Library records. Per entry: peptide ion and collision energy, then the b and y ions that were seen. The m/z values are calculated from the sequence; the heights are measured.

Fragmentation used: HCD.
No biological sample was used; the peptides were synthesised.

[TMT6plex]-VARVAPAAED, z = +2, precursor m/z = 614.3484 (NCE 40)
	134.045; 23 = y1
	263.087; 13 = y2
	329.239; 33 = b1
	334.124; 12 = y3
	363.745; 43 = b5²⁺
	400.276; 15 = b2
	412.271; 35 = b6²⁺
	447.790; 82 = b7²⁺
	483.308; 68 = b8²⁺
	502.214; 47 = y5
	547.830; 100 = b9²⁺
	556.377; 18 = b3
	573.251; 12 = y6
	655.445; 7 = b4
	726.482; 22 = b5
	823.535; 3 = b6
	894.572; 25 = b7
	899.458; 23 = y9
	965.609; 18 = b8

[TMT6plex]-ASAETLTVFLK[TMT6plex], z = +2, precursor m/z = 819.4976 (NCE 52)
	301.207; 94 = b1
	376.276; 38 = y1
	388.239; 82 = b2
	459.276; 53 = b3
	489.360; 12 = y2
	588.319; 100 = b4
	636.428; 9 = y3
	689.367; 56 = b5
	802.451; 18 = b6
	903.498; 5 = b7

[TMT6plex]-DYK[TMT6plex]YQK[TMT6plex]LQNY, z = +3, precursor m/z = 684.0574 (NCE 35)
	182.081; 15 = y1
	296.124; 12 = y2
	345.197; 100 = b1
	424.183; 4 = y3
	433.263; 25 = b3²⁺
	508.260; 16 = b2
	514.794; 20 = b4²⁺
	578.824; 29 = b5²⁺
	757.453; 13 = b6²⁺
	771.956; 9 = y8²⁺
	813.995; 8 = b7²⁺
	853.488; 28 = y9²⁺
	878.024; 6 = b8²⁺
	894.525; 11 = y5
	1022.583; 7 = y6
	1028.582; 4 = b4
	1156.640; 5 = b5
	1185.646; 7 = y7

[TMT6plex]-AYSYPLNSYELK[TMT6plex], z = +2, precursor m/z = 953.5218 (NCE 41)
	301.207; 93 = b1
	376.276; 79 = y1
	464.271; 69 = b2
	489.360; 40 = y2
	551.303; 100 = b3
	618.402; 22 = y3
	714.366; 45 = b4
	781.466; 10 = y4
	811.419; 4 = b5
	868.498; 12 = y5
	924.503; 9 = b6
	982.541; 13 = y6
	1038.546; 8 = b7
	1095.625; 4 = y7
	1125.578; 5 = b8
	1192.677; 15 = y8
	1417.684; 4 = b10
	1442.773; 4 = y10

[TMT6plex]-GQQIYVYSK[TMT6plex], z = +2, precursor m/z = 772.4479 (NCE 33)
	287.192; 28 = b1
	376.276; 51 = y1
	415.250; 56 = b2
	463.308; 66 = y2
	543.309; 100 = b3
	626.371; 98 = y3
	656.393; 97 = b4
	725.440; 62 = y4
	819.456; 85 = b5
	888.503; 94 = y5
	918.525; 71 = b6
	1001.587; 29 = y6
	1081.588; 28 = b7
	1129.646; 18 = y7
	1168.620; 15 = b8
	1257.704; 6 = y8

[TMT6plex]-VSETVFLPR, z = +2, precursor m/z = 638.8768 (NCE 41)
	175.119; 100 = y1
	272.172; 32 = y2
	329.239; 24 = b1
	385.256; 6 = y3
	416.271; 7 = b2
	532.324; 5 = y4
	545.313; 17 = b3
	631.393; 4 = y5
	646.361; 41 = b4
	732.440; 12 = y6
	745.429; 50 = b5
	861.483; 6 = y7
	892.498; 29 = b6
	948.515; 18 = y8
	1005.582; 3 = b7

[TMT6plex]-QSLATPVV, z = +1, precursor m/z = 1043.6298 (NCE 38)
	217.155; 2 = y2
	314.207; 7 = y3
	358.229; 50 = b1
	415.255; 4 = y4
	445.261; 76 = b2
	558.345; 80 = b3
	629.382; 100 = b4
	686.408; 19 = y7
	730.430; 38 = b5
	827.482; 1 = b6
	926.551; 3 = b7

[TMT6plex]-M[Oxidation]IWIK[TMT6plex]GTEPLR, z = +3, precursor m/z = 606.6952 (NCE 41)
	175.119; 100 = y1
	288.203; 3 = y2
	377.206; 11 = b1
	385.256; 76 = y3
	490.290; 7 = b2
	514.298; 12 = y4
	515.316; 11 = y7²⁺
	571.858; 9 = y8²⁺
	573.859; 3 = b5²⁺
	602.370; 4 = b6²⁺
	615.346; 4 = y5
	652.894; 1 = b7²⁺
	664.898; 23 = y9²⁺
	672.367; 20 = y6
	717.415; 5 = b8²⁺
	721.440; 18 = y10²⁺
	789.453; 3 = b4
	1029.625; 9 = y7
	1142.709; 5 = y8
	1328.789; 4 = y9

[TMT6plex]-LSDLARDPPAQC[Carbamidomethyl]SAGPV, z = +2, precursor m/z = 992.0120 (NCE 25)
	215.139; 10 = y2
	545.313; 20 = b3
	820.917; 10 = b13²⁺
	856.435; 30 = b14²⁺
	884.946; 40 = b15²⁺
	983.461; 100 = y10
	1000.562; 80 = b7
	1438.711; 10 = y14

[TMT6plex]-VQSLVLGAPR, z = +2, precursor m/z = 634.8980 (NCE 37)
	175.119; 36 = y1
	272.172; 35 = y2
	329.239; 63 = b1
	343.209; 7 = y3
	400.230; 20 = y4
	457.297; 35 = b2
	513.314; 20 = y5
	544.329; 39 = b3
	612.383; 20 = y6
	657.413; 87 = b4
	725.467; 15 = y7
	756.482; 100 = b5
	812.499; 42 = y8
	869.566; 30 = b6
	926.587; 62 = b7
	940.557; 90 = y9
	997.624; 38 = b8